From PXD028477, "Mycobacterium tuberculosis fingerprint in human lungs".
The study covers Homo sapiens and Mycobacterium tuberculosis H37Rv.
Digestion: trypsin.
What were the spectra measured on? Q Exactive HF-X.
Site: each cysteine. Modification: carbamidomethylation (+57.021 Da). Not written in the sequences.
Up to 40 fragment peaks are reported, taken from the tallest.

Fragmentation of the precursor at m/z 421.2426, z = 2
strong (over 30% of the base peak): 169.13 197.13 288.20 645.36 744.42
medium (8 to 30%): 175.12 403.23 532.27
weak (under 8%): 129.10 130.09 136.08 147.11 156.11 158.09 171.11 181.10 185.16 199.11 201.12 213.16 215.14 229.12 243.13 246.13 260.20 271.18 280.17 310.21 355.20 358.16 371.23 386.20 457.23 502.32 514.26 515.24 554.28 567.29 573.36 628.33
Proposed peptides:
  PVLEDLR (high, 99%)
Formula: C37H64N10O12
Calculated mass: 840.4705 Da
Precursor mass error: +0.2 ppm
Matched intensity: 93%
Backbone bonds with an ion: 6 of 6
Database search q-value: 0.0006
Protein match: Apolipoprotein A-I (APOA1, P15497)
Protein positions: 231-237
Neutral mass: 840.471 Da
Assignments: 158.09: y1-NH3, 169.13: a2, 175.12: y1, 185.16: int(VL-CO), 197.13: b2, 201.12: int(DL-CO), 213.16: int(VL), 215.14: int(LE-CO), 229.12: int(DL), 243.13: int(LE), 271.18: y2-NH3, 288.20: y2, 310.21: b3, 358.16: int(LED), 386.20: y3-NH3, 403.23: y3, 457.23: int(VLED), 514.26: y4-H2O, 515.24: y4-NH3, 532.27: y4, 554.28: b5, 628.33: y5-NH3, 645.36: y5, 744.42: y6